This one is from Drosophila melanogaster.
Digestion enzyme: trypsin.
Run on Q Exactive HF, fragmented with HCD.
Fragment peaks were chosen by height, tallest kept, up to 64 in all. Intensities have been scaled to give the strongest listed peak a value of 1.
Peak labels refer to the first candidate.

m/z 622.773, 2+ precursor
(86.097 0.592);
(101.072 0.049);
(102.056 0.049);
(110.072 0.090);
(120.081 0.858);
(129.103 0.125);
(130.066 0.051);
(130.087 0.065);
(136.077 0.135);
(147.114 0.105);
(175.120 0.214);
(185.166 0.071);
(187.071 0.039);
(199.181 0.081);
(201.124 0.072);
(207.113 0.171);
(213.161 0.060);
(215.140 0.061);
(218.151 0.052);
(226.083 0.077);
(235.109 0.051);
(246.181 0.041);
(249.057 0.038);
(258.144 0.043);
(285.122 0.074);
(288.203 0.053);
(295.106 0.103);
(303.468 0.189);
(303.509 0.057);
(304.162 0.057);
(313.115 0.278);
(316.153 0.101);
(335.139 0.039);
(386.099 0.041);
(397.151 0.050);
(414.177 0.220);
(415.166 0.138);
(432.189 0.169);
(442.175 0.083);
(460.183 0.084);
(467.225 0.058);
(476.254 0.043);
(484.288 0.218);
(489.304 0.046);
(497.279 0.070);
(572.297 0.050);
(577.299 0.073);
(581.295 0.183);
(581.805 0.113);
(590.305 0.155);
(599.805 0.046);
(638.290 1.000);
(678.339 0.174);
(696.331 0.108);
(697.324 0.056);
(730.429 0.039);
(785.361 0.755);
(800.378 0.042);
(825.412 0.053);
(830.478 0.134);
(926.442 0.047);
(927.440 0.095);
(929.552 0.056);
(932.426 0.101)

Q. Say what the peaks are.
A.
175.120,y1
304.162,y2
467.225,y3
638.290,y5
785.361,y6
932.426,y7
226.083,b2
313.115,b3
460.183,b4
295.106,b3-H2O
442.175,b4-H2O
285.122,a3
432.189,a4
207.113,int. SF-CO
235.109,int. SF
101.072,imm(Q)
102.056,imm(E)
120.081,imm(F)
136.077,imm(Y)

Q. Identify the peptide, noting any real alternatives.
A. [Gln->pyro-Glu]-QNSFFGNYER
Estimated confidence: firm, 99%
Runners-up: nothing close